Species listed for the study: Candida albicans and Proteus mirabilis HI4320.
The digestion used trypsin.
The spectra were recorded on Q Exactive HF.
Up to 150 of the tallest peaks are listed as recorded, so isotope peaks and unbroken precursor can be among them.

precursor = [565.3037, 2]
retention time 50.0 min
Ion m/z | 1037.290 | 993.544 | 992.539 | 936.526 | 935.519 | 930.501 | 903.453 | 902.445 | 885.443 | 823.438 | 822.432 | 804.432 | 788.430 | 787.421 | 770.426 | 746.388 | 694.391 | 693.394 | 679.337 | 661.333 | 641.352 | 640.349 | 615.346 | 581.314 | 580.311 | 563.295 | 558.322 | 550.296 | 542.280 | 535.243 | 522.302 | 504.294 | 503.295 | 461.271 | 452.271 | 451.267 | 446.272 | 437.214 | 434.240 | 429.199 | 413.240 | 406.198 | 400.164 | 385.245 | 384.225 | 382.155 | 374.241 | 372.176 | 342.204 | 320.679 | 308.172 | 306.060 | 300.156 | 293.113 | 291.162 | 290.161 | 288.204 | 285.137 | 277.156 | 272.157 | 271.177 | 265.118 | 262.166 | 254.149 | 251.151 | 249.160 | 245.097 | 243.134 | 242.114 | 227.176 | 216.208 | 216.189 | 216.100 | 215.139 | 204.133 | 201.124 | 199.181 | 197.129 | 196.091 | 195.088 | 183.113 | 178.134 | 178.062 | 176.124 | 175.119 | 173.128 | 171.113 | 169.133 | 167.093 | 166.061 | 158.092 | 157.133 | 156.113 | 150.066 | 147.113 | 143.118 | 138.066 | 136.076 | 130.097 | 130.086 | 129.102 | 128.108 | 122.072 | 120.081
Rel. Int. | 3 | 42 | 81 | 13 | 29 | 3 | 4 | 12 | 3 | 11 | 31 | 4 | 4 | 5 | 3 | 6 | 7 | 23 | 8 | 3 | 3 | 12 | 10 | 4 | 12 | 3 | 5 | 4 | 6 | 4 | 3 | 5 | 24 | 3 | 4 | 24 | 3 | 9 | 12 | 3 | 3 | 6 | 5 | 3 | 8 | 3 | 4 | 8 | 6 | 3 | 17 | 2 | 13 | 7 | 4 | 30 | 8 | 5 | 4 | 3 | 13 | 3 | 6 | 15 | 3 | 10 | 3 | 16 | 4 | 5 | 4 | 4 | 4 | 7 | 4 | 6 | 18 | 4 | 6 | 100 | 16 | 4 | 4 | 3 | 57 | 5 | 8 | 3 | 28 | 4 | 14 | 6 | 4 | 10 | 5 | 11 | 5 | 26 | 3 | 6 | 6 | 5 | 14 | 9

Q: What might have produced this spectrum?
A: HGIEIEYIR [firm, 99%]

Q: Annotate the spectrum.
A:
y1	175.12
y2	288.20
y3	451.27
y4	580.31
y5	693.39
y6	822.43
y7	935.52
y8	992.54
b2	195.09
b3	308.17
b4	437.21
b5	550.30
b6	679.34
y1-NH3	158.09
y2-NH3	271.18
y3-NH3	434.24
y6-H2O	804.43
b3-H2O	290.16
b6-H2O	661.33
a2	167.09
a5	522.30
int. GI-CO	143.12
int. GI	171.11
int. IE-CO	215.14
int. IE	243.13
int. YI-CO	249.16
int. EY-CO	265.12
int. YI	277.16
int. EY	293.11
int. GIE	300.16
int. EIE	372.18
int. IEY	406.20
int. GIEI	413.24
int. EIEY	535.24
Imm-Y	136.08
y1 M+1	176.12
b2 M+1	196.09
b3-H2O M+1	291.16
y3 M+1	452.27
y4 M+1	581.31
y5 M+1	694.39
y6 M+1	823.44
y7 M+1	936.53
y8 M+1	993.54
Looks chimeric with: LIDFHGGTLR, charge 2, m/z 564.81; its peaks: b2 227.18, b3 342.20, y4 446.27, y5 503.30, y6 640.35, y7 787.42, y8 902.45